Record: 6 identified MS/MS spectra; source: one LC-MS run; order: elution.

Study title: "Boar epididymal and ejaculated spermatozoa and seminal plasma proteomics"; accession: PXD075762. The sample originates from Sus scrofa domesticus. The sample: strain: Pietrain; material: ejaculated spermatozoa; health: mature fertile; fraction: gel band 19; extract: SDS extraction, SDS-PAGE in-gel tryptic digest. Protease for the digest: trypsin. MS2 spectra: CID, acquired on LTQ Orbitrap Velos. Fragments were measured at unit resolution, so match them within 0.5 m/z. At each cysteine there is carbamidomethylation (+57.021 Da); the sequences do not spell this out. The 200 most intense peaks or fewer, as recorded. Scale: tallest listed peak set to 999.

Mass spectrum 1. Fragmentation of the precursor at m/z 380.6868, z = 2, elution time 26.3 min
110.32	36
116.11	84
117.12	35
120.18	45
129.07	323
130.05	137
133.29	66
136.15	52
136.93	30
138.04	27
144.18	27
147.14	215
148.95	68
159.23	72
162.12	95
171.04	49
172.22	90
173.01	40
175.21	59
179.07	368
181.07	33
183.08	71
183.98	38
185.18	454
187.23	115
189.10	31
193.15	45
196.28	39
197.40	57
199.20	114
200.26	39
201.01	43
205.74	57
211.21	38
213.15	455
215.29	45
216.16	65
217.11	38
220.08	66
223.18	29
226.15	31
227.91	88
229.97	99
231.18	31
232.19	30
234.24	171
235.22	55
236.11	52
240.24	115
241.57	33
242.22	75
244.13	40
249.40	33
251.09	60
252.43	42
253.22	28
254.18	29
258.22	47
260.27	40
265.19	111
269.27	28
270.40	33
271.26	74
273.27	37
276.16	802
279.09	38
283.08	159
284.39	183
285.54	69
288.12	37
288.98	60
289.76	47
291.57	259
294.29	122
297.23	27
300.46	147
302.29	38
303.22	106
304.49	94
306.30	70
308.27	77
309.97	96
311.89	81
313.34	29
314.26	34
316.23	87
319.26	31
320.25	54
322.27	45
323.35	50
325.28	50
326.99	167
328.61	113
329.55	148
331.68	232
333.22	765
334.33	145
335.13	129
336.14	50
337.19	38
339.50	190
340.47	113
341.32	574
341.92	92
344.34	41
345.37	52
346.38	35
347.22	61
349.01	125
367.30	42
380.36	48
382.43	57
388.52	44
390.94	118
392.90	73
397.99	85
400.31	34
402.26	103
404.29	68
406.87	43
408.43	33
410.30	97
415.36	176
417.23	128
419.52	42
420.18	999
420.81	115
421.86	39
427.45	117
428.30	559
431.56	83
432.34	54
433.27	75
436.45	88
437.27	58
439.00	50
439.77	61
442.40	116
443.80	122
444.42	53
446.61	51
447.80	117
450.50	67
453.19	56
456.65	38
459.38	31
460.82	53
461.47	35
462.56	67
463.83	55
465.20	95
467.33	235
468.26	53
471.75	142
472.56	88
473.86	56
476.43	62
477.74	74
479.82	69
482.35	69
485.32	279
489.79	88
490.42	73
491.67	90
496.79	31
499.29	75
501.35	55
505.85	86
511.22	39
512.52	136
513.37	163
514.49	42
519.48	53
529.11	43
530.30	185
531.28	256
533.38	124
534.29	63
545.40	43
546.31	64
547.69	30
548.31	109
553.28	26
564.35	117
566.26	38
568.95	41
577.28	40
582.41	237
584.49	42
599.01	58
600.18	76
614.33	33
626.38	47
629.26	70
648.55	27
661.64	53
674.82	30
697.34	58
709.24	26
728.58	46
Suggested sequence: VIQSGPC
Chance of being right: 0.95
Ion assignments:
y1 179.07
a2 185.18
b2 213.15
y2 276.16
y3 333.22
b3 341.32
b4-H2O 410.30
y4 420.18
b4 428.30
b5-H2O 467.33
b5 485.32
y5 548.31
b6-H2O 564.35
b6 582.41

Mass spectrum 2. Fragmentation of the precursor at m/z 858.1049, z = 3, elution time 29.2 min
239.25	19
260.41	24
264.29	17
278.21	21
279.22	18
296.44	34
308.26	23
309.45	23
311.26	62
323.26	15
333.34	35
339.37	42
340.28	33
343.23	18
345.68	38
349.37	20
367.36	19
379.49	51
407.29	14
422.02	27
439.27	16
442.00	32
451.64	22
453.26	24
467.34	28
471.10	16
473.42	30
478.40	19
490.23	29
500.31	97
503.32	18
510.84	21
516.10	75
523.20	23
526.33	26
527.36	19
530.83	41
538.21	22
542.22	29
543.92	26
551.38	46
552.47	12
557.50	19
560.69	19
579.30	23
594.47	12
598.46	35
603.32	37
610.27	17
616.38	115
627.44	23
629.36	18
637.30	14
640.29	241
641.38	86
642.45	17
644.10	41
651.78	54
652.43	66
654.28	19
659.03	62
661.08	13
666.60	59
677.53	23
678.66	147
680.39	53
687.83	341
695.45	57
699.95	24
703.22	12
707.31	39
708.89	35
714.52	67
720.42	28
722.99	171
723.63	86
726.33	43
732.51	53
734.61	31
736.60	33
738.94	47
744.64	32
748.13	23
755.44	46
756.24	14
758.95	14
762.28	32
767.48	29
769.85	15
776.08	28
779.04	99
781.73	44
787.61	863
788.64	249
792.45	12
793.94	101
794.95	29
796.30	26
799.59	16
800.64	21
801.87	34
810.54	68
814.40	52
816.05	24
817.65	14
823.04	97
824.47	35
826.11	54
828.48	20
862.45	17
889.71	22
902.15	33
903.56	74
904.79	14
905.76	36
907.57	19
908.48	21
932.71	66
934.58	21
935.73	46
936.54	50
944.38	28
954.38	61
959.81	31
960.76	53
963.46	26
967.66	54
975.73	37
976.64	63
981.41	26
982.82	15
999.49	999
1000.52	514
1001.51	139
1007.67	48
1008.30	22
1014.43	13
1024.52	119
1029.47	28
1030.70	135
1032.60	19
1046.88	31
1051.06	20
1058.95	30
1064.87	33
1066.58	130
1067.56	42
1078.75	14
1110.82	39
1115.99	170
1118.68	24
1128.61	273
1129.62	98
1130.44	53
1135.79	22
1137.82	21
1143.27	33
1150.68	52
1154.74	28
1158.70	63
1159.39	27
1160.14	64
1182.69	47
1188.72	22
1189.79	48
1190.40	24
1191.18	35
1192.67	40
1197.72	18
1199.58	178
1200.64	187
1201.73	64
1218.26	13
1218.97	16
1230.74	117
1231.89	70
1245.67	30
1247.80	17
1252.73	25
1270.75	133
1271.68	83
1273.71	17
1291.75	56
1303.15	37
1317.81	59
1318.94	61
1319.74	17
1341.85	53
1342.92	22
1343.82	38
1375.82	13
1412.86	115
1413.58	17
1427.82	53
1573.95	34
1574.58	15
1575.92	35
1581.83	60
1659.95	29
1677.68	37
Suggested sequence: KQSPPKKPTPAAAAAEPFDNSTYR
Chance of being right: 0.90
Ion assignments:
y8²⁺ 500.31
y4 526.33
b12²⁺ 616.38
y5 640.29
y5+i 641.38
b6 666.60
b14-H2O²⁺ 678.66
b14²⁺ 687.83
b15²⁺ 722.99
y6 755.44
b16²⁺ 787.61
y8 999.49
y8+i 1000.52
b20²⁺ 1024.52
y20²⁺ 1066.58
y9 1128.61
y9+i 1129.62
y10 1199.58
y11 1270.75
y11+i 1271.68
y13 1412.86
b16 1573.95

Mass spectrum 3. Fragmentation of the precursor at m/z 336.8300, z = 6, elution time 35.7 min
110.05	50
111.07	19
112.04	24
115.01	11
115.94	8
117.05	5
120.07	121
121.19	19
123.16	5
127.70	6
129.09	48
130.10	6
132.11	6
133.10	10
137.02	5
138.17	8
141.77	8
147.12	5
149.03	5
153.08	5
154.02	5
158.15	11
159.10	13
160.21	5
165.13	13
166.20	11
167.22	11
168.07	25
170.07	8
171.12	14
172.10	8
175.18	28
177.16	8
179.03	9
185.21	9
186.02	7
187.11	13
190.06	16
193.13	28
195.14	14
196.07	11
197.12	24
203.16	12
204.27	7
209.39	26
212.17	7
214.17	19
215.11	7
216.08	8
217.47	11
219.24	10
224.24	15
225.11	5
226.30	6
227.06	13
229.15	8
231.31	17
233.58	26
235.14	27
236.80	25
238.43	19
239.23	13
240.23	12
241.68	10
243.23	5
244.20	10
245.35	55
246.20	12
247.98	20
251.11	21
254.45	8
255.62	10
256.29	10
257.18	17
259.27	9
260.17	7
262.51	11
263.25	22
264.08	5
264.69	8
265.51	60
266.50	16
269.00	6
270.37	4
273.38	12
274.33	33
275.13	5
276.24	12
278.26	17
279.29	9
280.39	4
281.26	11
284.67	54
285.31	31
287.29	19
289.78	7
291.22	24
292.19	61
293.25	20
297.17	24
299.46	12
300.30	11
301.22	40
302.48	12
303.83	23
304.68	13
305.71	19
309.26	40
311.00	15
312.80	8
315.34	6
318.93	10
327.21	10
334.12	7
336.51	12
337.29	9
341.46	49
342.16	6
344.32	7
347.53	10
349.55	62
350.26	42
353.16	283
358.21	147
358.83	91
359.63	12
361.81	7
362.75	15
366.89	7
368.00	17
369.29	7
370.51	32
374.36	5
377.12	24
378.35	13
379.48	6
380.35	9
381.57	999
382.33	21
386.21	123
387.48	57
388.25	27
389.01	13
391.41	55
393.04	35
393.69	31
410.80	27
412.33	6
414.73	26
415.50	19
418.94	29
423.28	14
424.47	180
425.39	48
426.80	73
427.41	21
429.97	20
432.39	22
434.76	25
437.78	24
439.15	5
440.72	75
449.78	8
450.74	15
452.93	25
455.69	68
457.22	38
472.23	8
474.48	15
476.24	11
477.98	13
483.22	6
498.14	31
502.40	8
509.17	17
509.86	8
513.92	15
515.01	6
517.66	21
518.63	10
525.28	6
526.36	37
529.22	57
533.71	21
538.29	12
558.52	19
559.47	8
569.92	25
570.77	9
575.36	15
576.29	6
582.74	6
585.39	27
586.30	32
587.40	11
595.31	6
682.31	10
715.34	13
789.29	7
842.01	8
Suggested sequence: LGRNEKFDFGHWGHCR
Chance of being right: 0.99
Ion assignments:
imm(H) 110.05
imm(F) 120.07
y1 175.18
y8³⁺ 353.16
y5²⁺ 358.21
y4 529.22

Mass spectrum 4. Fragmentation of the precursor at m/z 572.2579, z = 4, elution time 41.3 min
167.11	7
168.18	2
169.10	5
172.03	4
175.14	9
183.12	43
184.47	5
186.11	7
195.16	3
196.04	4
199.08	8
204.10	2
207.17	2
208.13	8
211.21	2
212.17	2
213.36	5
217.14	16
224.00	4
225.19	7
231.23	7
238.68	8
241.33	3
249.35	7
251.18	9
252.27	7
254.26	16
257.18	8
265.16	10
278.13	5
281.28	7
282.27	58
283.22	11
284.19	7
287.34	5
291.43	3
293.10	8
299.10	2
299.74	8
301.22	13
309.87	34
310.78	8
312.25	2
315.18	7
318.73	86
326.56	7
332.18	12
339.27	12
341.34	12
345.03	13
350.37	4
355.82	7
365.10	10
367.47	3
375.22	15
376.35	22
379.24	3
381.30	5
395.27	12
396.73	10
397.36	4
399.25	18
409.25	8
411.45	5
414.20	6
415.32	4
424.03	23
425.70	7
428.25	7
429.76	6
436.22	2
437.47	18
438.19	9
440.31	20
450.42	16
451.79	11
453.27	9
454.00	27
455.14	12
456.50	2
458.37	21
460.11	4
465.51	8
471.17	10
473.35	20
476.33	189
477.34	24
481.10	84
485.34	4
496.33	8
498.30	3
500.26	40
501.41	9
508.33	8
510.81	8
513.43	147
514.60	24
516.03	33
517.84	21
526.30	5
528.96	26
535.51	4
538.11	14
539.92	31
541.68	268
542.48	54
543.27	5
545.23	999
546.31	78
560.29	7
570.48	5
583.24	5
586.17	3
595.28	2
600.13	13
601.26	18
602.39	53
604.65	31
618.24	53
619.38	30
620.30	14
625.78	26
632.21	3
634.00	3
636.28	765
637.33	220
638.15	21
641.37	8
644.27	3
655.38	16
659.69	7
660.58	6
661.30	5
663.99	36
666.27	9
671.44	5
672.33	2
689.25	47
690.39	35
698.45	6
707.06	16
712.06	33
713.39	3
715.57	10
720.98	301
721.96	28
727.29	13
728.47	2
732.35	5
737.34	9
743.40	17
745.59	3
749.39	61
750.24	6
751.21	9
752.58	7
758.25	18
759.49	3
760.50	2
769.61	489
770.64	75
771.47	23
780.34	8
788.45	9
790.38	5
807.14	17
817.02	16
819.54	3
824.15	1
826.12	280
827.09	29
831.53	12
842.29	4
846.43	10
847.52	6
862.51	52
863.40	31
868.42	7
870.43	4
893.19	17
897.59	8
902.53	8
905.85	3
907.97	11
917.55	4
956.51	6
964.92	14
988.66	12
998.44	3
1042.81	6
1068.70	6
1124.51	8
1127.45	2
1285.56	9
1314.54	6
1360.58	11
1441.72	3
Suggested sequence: SHLFFCTREM[Oxidation]DPICGTNGK
Chance of being right: 0.85
Other candidates: SH[Oxidation]LFFCTREMDPICGTNGK (0.05)
Too few site-determining ions to place the modification firmly.
Ion assignments under the best match:
y6²⁺ 318.73
y8²⁺ 424.03
y5-H2O 458.37
y5 476.33
y5+i 477.34
y9²⁺ or b11³⁺ 481.10
b12³⁺ 513.43
y6-H2O 618.24
y6 636.28
y6+i 637.33
b11²⁺ 720.98
y7 749.39
y7+i 750.24
b12²⁺ 769.61
b13²⁺ 826.12

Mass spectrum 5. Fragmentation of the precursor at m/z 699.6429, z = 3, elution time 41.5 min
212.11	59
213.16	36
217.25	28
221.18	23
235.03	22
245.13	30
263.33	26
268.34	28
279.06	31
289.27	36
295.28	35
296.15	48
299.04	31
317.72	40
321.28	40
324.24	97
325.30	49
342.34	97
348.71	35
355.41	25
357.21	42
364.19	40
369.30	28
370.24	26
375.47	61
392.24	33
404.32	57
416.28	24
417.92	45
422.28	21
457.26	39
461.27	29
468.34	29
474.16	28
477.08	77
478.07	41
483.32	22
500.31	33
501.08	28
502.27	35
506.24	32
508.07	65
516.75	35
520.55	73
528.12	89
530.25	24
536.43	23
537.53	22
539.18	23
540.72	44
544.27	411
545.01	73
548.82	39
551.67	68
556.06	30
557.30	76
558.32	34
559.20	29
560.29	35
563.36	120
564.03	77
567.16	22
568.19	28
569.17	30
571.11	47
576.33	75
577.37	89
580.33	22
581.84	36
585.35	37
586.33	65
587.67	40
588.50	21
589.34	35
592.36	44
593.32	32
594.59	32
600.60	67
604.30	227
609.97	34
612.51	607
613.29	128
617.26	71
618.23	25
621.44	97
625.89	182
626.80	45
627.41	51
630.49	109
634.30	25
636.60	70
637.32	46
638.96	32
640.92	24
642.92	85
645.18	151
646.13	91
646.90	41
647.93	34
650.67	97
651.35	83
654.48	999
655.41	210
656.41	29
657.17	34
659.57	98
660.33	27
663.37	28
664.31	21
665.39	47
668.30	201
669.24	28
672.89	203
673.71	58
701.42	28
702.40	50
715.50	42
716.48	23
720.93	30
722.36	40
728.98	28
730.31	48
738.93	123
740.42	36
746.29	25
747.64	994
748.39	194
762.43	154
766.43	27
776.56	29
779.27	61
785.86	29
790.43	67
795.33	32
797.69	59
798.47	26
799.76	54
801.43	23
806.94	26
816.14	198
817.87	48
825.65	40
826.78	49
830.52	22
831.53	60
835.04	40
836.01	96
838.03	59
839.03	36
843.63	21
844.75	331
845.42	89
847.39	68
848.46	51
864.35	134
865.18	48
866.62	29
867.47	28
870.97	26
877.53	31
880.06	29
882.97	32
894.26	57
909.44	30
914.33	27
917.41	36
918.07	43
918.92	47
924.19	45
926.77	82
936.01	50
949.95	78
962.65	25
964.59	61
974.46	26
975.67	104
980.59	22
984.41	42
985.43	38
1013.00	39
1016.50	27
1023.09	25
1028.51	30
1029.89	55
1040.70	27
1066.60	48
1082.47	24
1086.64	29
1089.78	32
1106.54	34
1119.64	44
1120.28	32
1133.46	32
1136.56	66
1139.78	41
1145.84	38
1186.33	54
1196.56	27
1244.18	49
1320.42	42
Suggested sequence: FDFGHWGHCREYTSAAR
Chance of being right: 0.99
Ion assignments:
y4 404.32
y13³⁺ 544.27
y14³⁺ 563.36
b5 604.30
y15³⁺ 612.51
y10²⁺ 625.89
b10²⁺ or y16³⁺ 650.67
y11²⁺ 654.48
y6 668.30
y6+i 669.24
y12²⁺ 747.64
a6 762.43
y13²⁺ 816.14
y14²⁺ 844.75
b15²⁺ 926.77
y16²⁺ 975.67
b8 984.41

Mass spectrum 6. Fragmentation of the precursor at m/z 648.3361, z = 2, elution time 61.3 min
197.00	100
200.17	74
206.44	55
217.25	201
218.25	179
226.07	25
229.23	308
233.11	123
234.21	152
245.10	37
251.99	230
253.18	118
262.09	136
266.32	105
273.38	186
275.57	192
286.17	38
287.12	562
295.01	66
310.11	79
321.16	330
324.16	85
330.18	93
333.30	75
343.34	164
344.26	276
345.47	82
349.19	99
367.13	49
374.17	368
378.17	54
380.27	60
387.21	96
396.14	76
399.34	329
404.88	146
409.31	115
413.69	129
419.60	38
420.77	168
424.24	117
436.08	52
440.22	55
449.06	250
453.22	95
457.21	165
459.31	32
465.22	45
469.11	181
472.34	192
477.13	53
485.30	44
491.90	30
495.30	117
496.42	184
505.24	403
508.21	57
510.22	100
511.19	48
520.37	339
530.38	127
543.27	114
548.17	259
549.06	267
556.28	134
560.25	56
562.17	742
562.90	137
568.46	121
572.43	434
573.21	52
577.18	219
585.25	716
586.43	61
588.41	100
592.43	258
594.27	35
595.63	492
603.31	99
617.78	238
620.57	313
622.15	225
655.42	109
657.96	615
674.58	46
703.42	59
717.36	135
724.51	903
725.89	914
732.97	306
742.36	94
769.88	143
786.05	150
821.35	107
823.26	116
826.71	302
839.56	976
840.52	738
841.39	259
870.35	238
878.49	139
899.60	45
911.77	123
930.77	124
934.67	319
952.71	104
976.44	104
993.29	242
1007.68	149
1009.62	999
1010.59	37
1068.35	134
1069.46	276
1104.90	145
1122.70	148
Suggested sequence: [Acetyl]-MLGIDFQKSSK
Chance of being right: 0.99
Ion assignments:
y2 234.21
b2 287.12
y3 321.16
b3 344.26
b4 457.21
y8²⁺ 477.13
y9²⁺ 505.24
y10²⁺ 562.17
b5 572.43
y6 724.51
y7 839.56
y8 952.71
y9 1009.62
y9+i 1010.59
y10 1122.70